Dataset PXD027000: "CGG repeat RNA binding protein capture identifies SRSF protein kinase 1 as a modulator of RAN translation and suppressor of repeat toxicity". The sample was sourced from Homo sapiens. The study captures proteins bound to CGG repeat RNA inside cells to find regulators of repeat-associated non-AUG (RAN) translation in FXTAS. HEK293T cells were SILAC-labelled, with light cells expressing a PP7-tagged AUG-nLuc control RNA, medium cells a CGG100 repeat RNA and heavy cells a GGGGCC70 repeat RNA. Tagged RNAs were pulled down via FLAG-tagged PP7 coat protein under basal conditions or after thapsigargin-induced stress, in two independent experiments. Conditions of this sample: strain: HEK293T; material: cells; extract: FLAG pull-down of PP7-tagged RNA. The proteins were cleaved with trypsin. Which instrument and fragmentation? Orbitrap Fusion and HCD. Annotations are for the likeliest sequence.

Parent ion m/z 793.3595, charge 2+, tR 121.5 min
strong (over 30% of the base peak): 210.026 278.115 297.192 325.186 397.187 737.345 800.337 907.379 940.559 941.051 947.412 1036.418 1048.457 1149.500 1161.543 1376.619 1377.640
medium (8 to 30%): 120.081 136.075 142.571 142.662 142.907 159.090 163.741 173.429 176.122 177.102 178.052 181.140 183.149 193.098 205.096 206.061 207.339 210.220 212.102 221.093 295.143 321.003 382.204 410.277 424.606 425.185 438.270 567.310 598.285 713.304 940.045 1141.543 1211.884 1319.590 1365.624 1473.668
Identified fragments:
120.081: imm(F)
136.075: imm(Y)
193.098: a2
221.093: b2
278.115: b3
382.204: y3
397.187: a4
425.185: b4
598.285: y5
713.304: y6
800.337: y7
947.412: y8
1048.457: y9
1161.543: y10
1365.624: y12
Suggested sequence: GYGFITFSDSEC(cam)AK(+4)
Conf.: 99%
Mods: carbamidomethylation on C12 and a SILAC label on K14
Elemental formula: C70H96[2H]4N16O24S
Calculated monoisotopic mass: 1584.7068 Da
Precursor error: -1.5 ppm
Share of listed intensity explained: 30%
Cleavages seen: 9 of 13
Protein match: RNA-binding protein 39 (RBM39, Q14498)
Protein's organism: Homo sapiens
Observed mass: 1584.704 Da
Residues whose order the peaks leave open: G1-Y2, S10-E11, C12-K14